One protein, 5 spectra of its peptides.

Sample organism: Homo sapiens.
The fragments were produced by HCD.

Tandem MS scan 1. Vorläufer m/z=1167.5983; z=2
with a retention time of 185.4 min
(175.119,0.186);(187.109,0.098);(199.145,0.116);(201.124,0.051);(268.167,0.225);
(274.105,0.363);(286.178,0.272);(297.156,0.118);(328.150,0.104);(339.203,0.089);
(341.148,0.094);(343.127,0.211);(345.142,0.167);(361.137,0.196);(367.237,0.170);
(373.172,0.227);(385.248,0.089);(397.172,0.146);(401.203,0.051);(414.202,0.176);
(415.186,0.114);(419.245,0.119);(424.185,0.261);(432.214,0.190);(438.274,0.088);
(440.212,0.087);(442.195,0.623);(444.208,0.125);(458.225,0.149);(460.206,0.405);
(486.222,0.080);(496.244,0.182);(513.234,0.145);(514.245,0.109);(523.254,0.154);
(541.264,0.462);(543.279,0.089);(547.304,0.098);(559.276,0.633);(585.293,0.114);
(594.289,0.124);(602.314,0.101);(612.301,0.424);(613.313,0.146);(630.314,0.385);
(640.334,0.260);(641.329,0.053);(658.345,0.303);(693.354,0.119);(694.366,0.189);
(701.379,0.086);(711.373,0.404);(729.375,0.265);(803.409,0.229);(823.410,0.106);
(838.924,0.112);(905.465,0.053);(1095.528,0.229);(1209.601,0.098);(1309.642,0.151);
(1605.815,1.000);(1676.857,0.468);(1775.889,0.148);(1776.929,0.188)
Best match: TGDSVVVAPAQTLSNAEFQMLR
Confidence: 99%
Other possibilities: none close
Fragment annotation:
| m/z | ion |
|---|---|
| 175.119 | y1 |
| 187.109 | SV internal |
| 199.145 | VV internal |
| 201.124 | LS internal |
| 268.167 | VAP internal |
| 274.105 | b3 |
| 286.178 | SVV internal |
| 297.156 | PAQ internal |
| 339.203 | VAPA internal |
| 343.127 | b4-H2O |
| 361.137 | b4 |
| 367.237 | VVAP internal |
| 385.248 | SVVV internal |
| 401.203 | DSVV internal |
| 419.245 | y3 |
| 432.214 | a5 |
| 442.195 | b5-H2O |
| 460.206 | b5 |
| 541.264 | b6-H2O |
| 547.304 | y4 |
| 559.276 | b6 |
| 640.334 | b7-H2O |
| 658.345 | b7 |
| 694.366 | y5 |
| 711.373 | b8-H2O |
| 729.375 | b8 |
| 803.409 | y14++ |
| 823.410 | y6 |
| 838.924 | y15++ |
| 1095.528 | y9 |
| 1309.642 | y11 |
| 1605.815 | y14 |
| 1676.857 | y15 |
| 1775.889 | y16 |

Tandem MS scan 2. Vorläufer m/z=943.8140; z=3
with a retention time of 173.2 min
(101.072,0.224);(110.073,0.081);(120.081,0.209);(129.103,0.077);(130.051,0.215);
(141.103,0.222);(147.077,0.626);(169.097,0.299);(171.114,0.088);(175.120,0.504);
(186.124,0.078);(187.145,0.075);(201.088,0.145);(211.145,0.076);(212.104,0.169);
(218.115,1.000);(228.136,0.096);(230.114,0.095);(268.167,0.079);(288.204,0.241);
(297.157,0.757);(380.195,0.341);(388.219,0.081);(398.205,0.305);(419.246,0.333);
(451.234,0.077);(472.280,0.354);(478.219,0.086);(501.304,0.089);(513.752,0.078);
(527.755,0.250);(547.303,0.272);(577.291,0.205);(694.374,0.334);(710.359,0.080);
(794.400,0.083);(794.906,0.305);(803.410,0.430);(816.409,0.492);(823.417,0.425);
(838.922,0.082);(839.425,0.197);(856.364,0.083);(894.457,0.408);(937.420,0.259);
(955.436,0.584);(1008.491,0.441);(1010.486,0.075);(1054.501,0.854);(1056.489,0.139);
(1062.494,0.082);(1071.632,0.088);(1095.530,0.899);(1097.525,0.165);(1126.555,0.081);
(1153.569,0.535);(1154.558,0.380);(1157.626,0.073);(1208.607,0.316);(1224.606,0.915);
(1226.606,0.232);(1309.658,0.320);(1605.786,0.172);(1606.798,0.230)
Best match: AMGVHTGDSVVVAPAQTLSNAEFQMLR
Confidence: 99%
Other possibilities: none close
Fragment annotation:
| m/z | ion |
|---|---|
| 101.072 | imm Q |
| 110.073 | imm H |
| 120.081 | imm F |
| 141.103 | AP-CO internal |
| 169.097 | AP internal |
| 171.114 | VA internal |
| 175.120 | y1 |
| 201.088 | AE internal |
| 212.104 | QT-H2O internal |
| 230.114 | QT internal |
| 268.167 | VAP internal |
| 288.204 | y2 |
| 297.157 | PAQ internal |
| 398.205 | PAQT internal |
| 419.246 | y3 |
| 478.219 | b10++ |
| 527.755 | b11++ |
| 547.303 | y4 |
| 577.291 | b12++ |
| 694.374 | y5 |
| 710.359 | y12-H2O++ |
| 794.400 | y14-H2O++ |
| 803.410 | y14++ |
| 823.417 | y6 |
| 838.922 | y15++ |
| 856.364 | b9 |
| 894.457 | y7 |
| 937.420 | b10-H2O |
| 955.436 | b10 |
| 1008.491 | y8 |
| 1054.501 | b11 |
| 1095.530 | y9 |
| 1153.569 | b12 |
| 1208.607 | y10 |
| 1224.606 | b13 |
| 1309.658 | y11 |

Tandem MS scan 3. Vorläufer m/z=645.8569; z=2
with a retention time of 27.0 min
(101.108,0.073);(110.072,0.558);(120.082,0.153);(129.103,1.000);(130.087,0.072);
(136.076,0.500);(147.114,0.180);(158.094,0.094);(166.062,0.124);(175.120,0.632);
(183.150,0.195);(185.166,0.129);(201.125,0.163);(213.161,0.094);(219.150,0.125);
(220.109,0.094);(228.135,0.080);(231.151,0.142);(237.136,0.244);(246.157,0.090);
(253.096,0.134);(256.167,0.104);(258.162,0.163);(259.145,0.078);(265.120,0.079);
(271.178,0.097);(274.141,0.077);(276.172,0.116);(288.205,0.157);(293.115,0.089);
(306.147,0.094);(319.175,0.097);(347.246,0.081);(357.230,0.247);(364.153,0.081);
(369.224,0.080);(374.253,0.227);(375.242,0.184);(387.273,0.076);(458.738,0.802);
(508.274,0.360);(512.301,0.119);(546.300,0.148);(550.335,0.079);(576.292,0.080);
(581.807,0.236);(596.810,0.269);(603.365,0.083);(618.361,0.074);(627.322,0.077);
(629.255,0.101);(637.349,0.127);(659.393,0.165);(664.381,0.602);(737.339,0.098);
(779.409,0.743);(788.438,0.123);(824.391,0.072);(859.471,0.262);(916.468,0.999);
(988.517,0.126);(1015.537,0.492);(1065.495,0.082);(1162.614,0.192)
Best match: KFVHDNYVIR
Confidence: 99%
Other possibilities: none close
Fragment annotation:
| m/z | ion |
|---|---|
| 101.108 | a1 |
| 110.072 | imm H |
| 120.082 | imm F |
| 136.076 | imm Y |
| 158.094 | y1-NH3 |
| 175.120 | y1 |
| 185.166 | VI-CO internal |
| 213.161 | VI internal |
| 237.136 | VH internal |
| 253.096 | HD internal |
| 258.162 | b2-H2O |
| 259.145 | b2-NH3 |
| 271.178 | y2-NH3 |
| 276.172 | b2 |
| 288.205 | y2 |
| 347.246 | a3 |
| 357.230 | b3-H2O |
| 375.242 | b3 |
| 387.273 | y3 |
| 458.738 | y7++ |
| 508.274 | y8++ |
| 512.301 | b4 |
| 550.335 | y4 |
| 581.807 | y9++ |
| 627.322 | b5 |
| 664.381 | y5 |
| 779.409 | y6 |
| 916.468 | y7 |
| 1015.537 | y8 |
| 1162.614 | y9 |

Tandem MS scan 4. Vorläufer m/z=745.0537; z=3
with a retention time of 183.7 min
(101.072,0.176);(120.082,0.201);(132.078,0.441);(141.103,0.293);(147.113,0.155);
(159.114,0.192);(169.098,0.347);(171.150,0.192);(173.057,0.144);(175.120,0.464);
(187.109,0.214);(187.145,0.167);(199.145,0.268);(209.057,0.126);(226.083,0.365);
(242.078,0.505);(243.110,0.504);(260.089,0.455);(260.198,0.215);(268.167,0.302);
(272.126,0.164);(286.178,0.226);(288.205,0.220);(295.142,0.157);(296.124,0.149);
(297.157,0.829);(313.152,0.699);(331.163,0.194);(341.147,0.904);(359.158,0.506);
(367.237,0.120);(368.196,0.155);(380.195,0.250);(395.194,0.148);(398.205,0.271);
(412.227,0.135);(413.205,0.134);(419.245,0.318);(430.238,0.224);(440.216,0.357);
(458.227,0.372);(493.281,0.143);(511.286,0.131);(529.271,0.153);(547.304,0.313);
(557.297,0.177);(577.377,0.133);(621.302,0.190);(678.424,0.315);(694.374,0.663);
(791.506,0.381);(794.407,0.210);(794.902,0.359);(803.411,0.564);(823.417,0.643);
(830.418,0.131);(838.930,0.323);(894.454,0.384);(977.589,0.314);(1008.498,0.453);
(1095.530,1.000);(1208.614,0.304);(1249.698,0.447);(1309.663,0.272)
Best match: GDSVVVAPAQTLSNAEFQMLR
Confidence: 99%
Other possibilities: none close
Fragment annotation:
| m/z | ion |
|---|---|
| 101.072 | imm Q |
| 120.082 | imm F |
| 141.103 | AP-CO internal |
| 159.114 | SV-CO internal |
| 169.098 | AP internal |
| 171.150 | VV-CO internal |
| 173.057 | b2 |
| 175.120 | y1 |
| 187.109 | SV internal |
| 199.145 | VV internal |
| 242.078 | b3-H2O |
| 260.089 | b3 |
| 268.167 | VAP internal |
| 286.178 | SVV internal |
| 288.205 | y2 |
| 297.157 | PAQ internal |
| 331.163 | a4 |
| 341.147 | b4-H2O |
| 359.158 | b4 |
| 367.237 | VVAP internal |
| 368.196 | APAQ internal |
| 398.205 | PAQT internal |
| 419.245 | y3 |
| 440.216 | b5-H2O |
| 458.227 | b5 |
| 511.286 | PAQTL internal |
| 547.304 | y4 |
| 557.297 | b6 |
| 694.374 | y5 |
| 794.407 | y14-H2O++ |
| 794.902 | y14-NH3++ |
| 803.411 | y14++ |
| 823.417 | y6 |
| 830.418 | y15-NH3++ |
| 838.930 | y15++ |
| 894.454 | y7 |
| 1008.498 | y8 |
| 1095.530 | y9 |
| 1208.614 | y10 |
| 1309.663 | y11 |

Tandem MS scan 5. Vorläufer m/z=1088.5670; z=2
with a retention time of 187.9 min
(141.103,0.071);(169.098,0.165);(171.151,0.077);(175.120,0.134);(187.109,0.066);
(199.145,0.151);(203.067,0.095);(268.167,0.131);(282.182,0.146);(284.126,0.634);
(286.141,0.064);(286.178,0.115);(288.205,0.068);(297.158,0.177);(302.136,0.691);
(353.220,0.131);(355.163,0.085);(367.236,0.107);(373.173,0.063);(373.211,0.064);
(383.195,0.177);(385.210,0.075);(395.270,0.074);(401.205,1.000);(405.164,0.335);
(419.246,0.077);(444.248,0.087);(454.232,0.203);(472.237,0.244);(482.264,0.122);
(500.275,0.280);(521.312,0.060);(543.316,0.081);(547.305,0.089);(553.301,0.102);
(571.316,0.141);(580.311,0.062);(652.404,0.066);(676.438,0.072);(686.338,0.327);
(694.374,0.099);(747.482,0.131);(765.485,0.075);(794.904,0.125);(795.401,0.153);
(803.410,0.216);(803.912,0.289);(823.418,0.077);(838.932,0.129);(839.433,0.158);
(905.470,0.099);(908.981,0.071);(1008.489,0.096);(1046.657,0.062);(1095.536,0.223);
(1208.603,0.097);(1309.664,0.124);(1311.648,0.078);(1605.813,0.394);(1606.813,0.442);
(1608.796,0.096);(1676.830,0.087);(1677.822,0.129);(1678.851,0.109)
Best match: DSVVVAPAQTLSNAEFQMLR
Confidence: 99%
Other possibilities: none close
Fragment annotation:
| m/z | ion |
|---|---|
| 141.103 | AP-CO internal |
| 169.098 | AP internal |
| 171.151 | VV-CO internal |
| 175.120 | y1 |
| 187.109 | SV internal |
| 199.145 | VV internal |
| 203.067 | b2 |
| 268.167 | VAP internal |
| 284.126 | b3-H2O |
| 286.178 | SVV internal |
| 288.205 | y2 |
| 297.158 | PAQ internal |
| 302.136 | b3 |
| 367.236 | VVAP internal |
| 373.211 | a4 |
| 383.195 | b4-H2O |
| 401.205 | b4 |
| 419.246 | y3 |
| 482.264 | b5-H2O |
| 500.275 | b5 |
| 543.316 | a6 |
| 547.305 | y4 |
| 553.301 | b6-H2O |
| 571.316 | b6 |
| 694.374 | y5 |
| 794.904 | y14-NH3++ |
| 795.401 | y14-NH3++ M+1 |
| 803.410 | y14++ |
| 803.912 | y14++ M+1 |
| 823.418 | y6 |
| 838.932 | y15++ |
| 839.433 | y15++ M+1 |
| 1008.489 | y8 |
| 1095.536 | y9 |
| 1309.664 | y11 |
| 1605.813 | y14 |
| 1606.813 | y14 M+1 |

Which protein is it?
Carbamoyl-phosphate synthase [ammonia], mitochondrial (CPS1, P31327).

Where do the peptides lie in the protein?
AMGVHTGDSVVVAPAQTLSNAEFQMLR (655-681), TGDSVVVAPAQTLSNAEFQMLR (660-681), GDSVVVAPAQTLSNAEFQMLR (661-681), DSVVVAPAQTLSNAEFQMLR (662-681), KFVHDNYVIR (1444-1453).

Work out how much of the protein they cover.
They cover 37 of 1500 residues (2%).